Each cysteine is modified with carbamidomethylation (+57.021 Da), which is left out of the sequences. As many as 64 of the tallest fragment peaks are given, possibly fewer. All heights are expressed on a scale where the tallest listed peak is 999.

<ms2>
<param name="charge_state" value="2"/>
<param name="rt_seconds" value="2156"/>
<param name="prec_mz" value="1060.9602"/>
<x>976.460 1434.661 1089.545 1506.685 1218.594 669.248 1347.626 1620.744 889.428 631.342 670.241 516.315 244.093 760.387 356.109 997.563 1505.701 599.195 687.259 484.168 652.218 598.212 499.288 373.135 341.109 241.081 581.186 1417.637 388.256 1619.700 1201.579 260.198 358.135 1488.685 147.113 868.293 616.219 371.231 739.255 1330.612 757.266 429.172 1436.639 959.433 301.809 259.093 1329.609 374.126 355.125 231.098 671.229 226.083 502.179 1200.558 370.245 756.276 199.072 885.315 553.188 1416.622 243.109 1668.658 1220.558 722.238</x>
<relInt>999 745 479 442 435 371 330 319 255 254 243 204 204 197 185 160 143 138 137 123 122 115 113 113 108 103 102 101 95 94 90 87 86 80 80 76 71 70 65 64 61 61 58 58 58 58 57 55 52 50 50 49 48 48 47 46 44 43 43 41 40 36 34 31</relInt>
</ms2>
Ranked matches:
  EEDQNASEELSEEDQQLK - 99%
Modified residues: none | Molecular formula: C84H133N23O41 | Calculated monoisotopic mass: 2119.9029 Da | Precursor mass error: +1.4 ppm | Explained intensity: 74% | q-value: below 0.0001 | Observed mass: 2119.906 Da | Stretches of unproven order: D3-Q4
Assigned peaks:
ion	m/z
y1	147.113
a2	231.098
b2-H2O	241.081
internal-QN	243.109
internal-DQ	244.093
b2	259.093
y2	260.198
internal-EDQ-H2O	355.125
b3-H2O	356.109
internal-DQN	358.135
y3-H2O	370.245
y3-NH3	371.231
internal-EDQ	373.135
y3	388.256
internal-DQNA	429.172
b4-H2O	484.168
y4-NH3	499.288
b4	502.179
y4	516.315
b5-H2O	598.212
b5-NH3	599.195
b5	616.219
y5	631.342
b6-H2O	669.248
b6	687.259
b7-H2O	756.276
b7-NH3	757.266
y6	760.387
y7	889.428
y8-NH3	959.433
y8	976.460
y9	1089.545
y10	1218.594
y11-H2O	1329.609
y11-NH3	1330.612
y11	1347.626
y12-NH3	1417.637
y12	1434.661
y13-NH3	1488.685
y13	1505.701

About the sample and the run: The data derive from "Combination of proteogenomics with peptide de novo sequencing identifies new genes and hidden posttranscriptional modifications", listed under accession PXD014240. The sample was taken from Sordaria macrospora. Experimental condition: strain: R19027 (wild type); genotype: wild type; genome: PRJNA391581; material: mycelium; time: 7 days; medium: BMM liquid medium; method: trypsin digestion, pH 8. Peptides were produced with trypsin as the protease.